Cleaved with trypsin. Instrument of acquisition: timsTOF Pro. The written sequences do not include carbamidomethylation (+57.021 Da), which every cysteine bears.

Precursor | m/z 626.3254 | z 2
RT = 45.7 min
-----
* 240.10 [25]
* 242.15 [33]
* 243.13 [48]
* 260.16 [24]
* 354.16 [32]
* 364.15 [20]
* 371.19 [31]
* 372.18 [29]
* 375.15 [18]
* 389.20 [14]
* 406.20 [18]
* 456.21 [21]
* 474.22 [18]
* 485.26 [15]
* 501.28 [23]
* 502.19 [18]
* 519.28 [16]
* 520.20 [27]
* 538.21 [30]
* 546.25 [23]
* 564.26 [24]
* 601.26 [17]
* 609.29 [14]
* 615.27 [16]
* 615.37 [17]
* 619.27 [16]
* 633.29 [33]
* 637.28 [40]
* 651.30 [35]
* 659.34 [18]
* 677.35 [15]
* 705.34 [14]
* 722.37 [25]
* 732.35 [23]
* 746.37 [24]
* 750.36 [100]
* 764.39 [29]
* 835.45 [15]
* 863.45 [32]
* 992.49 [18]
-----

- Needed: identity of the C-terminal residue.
  L/I, that is, leucine or isoleucine.

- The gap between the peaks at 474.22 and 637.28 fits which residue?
  Peak-to-peak difference 163.06; matches tyrosine (Y), residue mass 163.06.

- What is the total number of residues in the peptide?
  A total of 11 residues.

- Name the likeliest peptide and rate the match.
  1. VSSAEYLLEQL (99%)

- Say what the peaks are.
  260.16 [y2], 389.20 [y3], 615.37 [y5], 474.22 [b5], 637.28 [b6], 750.36 [b7], 863.45 [b8], 992.49 [b9], 242.15 [y2-H2O], 243.13 [y2-NH3], 371.19 [y3-H2O], 372.18 [y3-NH3], 485.26 [y4-NH3], 456.21 [b5-H2O], 619.27 [b6-H2O], 732.35 [b7-H2O], 609.29 [a6], 722.37 [a7], 835.45 [a8], 364.15 [internal AEY], 519.28 [internal EYLL]